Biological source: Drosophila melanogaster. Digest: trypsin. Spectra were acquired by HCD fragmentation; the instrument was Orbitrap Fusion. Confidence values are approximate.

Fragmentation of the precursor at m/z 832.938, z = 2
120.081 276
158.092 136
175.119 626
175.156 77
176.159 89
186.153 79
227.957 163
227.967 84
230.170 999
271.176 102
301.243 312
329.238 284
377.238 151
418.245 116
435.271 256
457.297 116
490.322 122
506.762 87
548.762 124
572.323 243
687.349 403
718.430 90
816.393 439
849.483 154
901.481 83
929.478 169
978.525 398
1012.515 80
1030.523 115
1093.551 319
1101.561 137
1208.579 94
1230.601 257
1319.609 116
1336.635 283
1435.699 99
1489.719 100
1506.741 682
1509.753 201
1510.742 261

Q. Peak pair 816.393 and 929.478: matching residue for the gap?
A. The gap comes to 113.085. The residue that fits is leucine or isoleucine (L/I), residue mass 113.084.

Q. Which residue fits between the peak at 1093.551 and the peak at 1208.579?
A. The peaks are 115.028 apart, matching aspartate (D) with residue mass 115.027.

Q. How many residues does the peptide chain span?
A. It contains 12 residues.

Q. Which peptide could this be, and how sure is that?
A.
1. [TMT6plex]-VQDDELTAEFLR	99%

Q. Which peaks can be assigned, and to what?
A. F immonium at 120.081; y(1)-NH3+ at 158.092; y(1)+ at 175.119; intact tag at 230.170; y(2)-NH3+ at 271.176; a(1)+ at 301.243; b(1)+ at 329.238; y(3)-NH3+ at 418.245; y(3)+ at 435.271; b(2)+ at 457.297; b(3)+ at 572.323; b(4)+ at 687.349; b(5)+ at 816.393; y(7)+ at 849.483; a(6)+ at 901.481; b(6)+ at 929.478; y(8)+ at 978.525; b(7)-H2O+ at 1012.515; b(7)+ at 1030.523; y(9)+ at 1093.551; b(8)+ at 1101.561; y(10)+ at 1208.579; b(9)+ at 1230.601; y(11)-NH3+ at 1319.609; y(11)+ at 1336.635

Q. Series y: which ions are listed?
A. y1, y3, y7, y8, y9, y10 and y11.

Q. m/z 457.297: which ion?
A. m/z 457.297 is assigned as b(2)+, that is, the first 2 residues (VQ), charge 1+.